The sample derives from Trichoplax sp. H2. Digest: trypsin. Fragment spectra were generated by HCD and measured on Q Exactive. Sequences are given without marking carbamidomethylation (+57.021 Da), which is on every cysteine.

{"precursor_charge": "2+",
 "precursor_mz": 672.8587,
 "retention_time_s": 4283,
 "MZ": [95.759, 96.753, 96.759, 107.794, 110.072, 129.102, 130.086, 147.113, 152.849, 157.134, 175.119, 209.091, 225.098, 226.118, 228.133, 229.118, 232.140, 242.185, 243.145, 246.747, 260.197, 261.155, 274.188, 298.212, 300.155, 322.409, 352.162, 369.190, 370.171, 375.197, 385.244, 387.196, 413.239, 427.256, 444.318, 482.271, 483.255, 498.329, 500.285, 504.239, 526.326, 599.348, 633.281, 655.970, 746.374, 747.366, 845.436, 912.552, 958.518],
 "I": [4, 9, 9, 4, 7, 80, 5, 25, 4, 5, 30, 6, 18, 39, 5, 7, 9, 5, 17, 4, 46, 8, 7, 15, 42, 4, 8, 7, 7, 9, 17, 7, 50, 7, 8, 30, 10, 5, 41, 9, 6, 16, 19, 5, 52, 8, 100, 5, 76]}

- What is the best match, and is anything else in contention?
  GSNKLVLEEAER
Estimated probability: 99%

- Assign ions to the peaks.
  y1 175.119, y3 375.197, y4 504.239, y5 633.281, y6 746.374, y7 845.436, y8 958.518, b4 387.196, b5 500.285, b6 599.348, b4-H2O 369.190, b4-NH3 370.171, b5-H2O 482.271, b5-NH3 483.255, internal KL 242.185, internal NK 243.145

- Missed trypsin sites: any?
  The chain stayed uncut after K4, which makes 1.

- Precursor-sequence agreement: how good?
  Calculated m/z 672.8595 implies an error of -1.2 ppm.